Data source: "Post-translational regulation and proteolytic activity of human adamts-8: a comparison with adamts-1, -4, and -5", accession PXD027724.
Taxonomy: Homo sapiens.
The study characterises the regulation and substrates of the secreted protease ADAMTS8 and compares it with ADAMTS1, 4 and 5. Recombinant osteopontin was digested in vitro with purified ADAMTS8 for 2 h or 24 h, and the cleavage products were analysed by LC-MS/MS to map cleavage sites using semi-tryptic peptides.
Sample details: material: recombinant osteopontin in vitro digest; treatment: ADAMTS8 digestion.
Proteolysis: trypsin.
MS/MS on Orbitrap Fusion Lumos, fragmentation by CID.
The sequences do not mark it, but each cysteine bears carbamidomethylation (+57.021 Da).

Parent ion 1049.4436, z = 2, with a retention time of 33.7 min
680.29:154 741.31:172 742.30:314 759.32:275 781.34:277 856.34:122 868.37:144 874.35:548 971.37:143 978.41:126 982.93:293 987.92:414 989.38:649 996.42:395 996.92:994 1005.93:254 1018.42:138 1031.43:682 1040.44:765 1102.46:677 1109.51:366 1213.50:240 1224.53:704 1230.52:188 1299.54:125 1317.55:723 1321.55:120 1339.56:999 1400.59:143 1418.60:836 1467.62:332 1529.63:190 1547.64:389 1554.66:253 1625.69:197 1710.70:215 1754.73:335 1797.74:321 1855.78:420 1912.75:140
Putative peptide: GKDSYETSQLDDQSAETHS
Estimated probability: 99%
Alternatives: none in contention
Modified residues: none
Elemental formula: C84H128N24O39
Calculated mass: 2096.8771 Da
Precursor error: -2.1 ppm
Intensity explained: 91%
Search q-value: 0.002
Protein match: Osteopontin (SPP1, P10451)
Species: Homo sapiens
Measured neutral mass: 2096.873 Da
Fragment annotation:
680.29 154 b6
741.31 172 y7-H2O
742.30 314 y7-NH3
759.32 275 y7
781.34 277 b7
856.34 122 y8-H2O
868.37 144 b8
874.35 548 y8
971.37 143 y9-H2O
978.41 126 b9-H2O
982.93 293 unassigned
987.92 414 b18-H2O^2
989.38 649 y9
996.42 395 b9
996.92 994 b18^2
1005.93 254 unassigned
1018.42 138 unassigned
1031.43 682 unassigned
1040.44 765 precursor-H2O^2
1102.46 677 y10
1109.51 366 b10
1213.50 240 y11-NH3
1224.53 704 b11
1230.52 188 y11
1299.54 125 y12-H2O
1317.55 723 y12
1321.55 120 b12-H2O
1339.56 999 b12
1400.59 143 y13-H2O
1418.60 836 y13
1467.62 332 b13
1529.63 190 y14-H2O
1547.64 389 y14
1554.66 253 b14
1625.69 197 b15
1710.70 215 y15
1754.73 335 b16
1797.74 321 y16
1855.78 420 b17
1912.75 140 y17